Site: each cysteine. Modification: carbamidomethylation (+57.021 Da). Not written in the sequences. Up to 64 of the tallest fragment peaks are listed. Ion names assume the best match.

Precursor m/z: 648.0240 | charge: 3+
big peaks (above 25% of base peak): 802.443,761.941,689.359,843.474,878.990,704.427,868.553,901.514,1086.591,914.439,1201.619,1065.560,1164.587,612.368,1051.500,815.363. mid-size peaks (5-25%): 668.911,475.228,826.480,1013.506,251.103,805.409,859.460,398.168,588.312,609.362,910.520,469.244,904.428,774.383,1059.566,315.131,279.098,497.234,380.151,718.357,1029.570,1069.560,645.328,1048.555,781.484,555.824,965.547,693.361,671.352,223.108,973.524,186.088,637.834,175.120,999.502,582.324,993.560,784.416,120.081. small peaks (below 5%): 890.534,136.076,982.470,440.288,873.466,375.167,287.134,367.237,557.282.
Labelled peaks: {"y13++": 761.941, "y14++": 843.474, "y15++": 878.990, "y12++": 704.427, "y10++": 612.368, "y11++": 668.911, "y7+": 826.480, "y9++": 555.824, "y8-NH3+": 965.547, "b12++": 671.352, "b2+": 186.088, "y1+": 175.120, "imm(Y)": 136.076}
Likeliest peptide: ANAYDAILQRPQIEALR
Match confidence: very strong
Close rivals: none close
Calculated monoisotopic mass: 1941.0432 Da
Mass error: +3.6 ppm
Bonds covered: 10 of 16
Precursor neutral mass: 1941.050 Da
Order not shown by the fragments: A1-N2, Q9-R10, P11-Q12, I13-L16

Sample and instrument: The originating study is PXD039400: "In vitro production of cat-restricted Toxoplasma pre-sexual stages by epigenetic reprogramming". The study's record names Homo sapiens and Toxoplasma gondii RH. Protein cleavage by trypsin. Recorded on Q Exactive HF.